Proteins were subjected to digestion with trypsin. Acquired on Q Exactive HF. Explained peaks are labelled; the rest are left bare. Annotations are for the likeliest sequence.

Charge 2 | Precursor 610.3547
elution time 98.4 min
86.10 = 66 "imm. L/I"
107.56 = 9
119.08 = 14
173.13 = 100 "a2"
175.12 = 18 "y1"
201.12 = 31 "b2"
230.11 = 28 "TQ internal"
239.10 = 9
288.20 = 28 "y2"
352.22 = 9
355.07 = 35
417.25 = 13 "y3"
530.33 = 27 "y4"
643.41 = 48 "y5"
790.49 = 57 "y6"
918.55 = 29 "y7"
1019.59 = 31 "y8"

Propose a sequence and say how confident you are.
SLTQFLIELR
Certainty: 99%